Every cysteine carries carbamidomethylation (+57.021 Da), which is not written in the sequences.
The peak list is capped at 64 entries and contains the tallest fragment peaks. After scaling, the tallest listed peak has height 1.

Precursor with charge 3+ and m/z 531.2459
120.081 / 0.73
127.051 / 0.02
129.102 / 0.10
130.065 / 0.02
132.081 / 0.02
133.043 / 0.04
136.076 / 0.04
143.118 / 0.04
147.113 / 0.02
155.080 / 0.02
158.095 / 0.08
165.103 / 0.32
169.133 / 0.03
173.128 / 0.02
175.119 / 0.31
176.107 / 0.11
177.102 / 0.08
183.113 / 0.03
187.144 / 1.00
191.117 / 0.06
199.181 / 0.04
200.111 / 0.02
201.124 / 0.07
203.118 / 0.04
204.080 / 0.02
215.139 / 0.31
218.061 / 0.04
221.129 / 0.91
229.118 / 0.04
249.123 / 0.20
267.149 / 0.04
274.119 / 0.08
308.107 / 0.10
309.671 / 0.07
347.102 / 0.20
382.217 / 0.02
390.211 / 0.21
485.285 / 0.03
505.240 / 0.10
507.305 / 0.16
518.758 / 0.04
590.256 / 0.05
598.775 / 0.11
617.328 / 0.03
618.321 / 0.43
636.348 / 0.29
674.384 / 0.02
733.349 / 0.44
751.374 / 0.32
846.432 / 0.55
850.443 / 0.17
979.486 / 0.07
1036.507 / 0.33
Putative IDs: {"TFFCGEVDEGFKR": "99%"}
Modifications: only the fixed ones; Molecular formula: C71H102N18O22S; Monoisotopic mass: 1590.7137 Da; Precursor error: +1.4 ppm; Explained intensity: 50%; Backbone bonds with an ion: 9 of 12; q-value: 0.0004; Neutral mass: 1590.716 Da; Order taken from the database: T1-F2, G10-K12
Peak assignments:
120.081 → immonium F
133.043 → immonium C(cam)
158.095 → y1-NH3
175.119 → y1
201.124 → int. EV-CO
218.061 → int. CG
221.129 → a2
229.118 → int. EV
249.123 → b2
308.107 → int. FC
309.671 → y5-H2O^2
347.102 → int. CGE
507.305 → y4
518.758 → y9^2
590.256 → y10-NH3^2
598.775 → y10^2
636.348 → y5
751.374 → y6
850.443 → y7
979.486 → y8
1036.507 → y9

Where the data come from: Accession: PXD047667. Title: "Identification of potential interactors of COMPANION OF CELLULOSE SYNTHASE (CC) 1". Organism(s): Arabidopsis thaliana. Sample conditions: material: seedlings; time: 10 days growth; medium: liquid half-strength Murashige and Skoog with 1% sucrose; extract: microsomal fraction, anti-GFP immunoprecipitation. The protease used was trypsin. Mass spectrometer: Q Exactive HF. Fragmentation method: HCD.